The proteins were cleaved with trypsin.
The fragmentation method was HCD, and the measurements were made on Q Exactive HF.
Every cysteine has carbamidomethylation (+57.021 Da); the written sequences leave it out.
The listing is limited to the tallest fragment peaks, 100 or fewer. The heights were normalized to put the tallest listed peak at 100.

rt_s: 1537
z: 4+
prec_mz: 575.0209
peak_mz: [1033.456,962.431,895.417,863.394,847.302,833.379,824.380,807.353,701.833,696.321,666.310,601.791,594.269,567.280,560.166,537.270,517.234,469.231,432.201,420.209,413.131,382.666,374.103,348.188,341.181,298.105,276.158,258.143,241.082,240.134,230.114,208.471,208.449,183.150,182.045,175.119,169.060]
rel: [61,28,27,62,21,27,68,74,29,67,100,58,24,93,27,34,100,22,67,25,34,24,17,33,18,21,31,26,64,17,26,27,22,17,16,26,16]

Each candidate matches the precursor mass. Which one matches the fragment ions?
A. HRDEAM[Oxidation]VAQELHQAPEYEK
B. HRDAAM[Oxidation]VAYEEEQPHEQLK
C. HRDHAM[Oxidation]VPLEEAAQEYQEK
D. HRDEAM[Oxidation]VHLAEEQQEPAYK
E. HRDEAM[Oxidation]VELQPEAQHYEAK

Option: C; peptide: HRDHAM[Oxidation]VPLEEAAQEYQEK.

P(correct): 99%
Fragment annotation:
276.158,y2 +EK
567.280,y4 +YQ
696.321,y5 +E
824.380,y6 +Q
895.417,y7 +A
382.666,b6 2+
863.394,b7 +V
432.201,b7 2+
537.270,b9 2+ +PL
601.791,b10 2+ +E
666.310,b11 2+ +E
701.833,b12 2+ +A
258.143,y2-H2O
807.353,y6-NH3
469.231,int. PLEE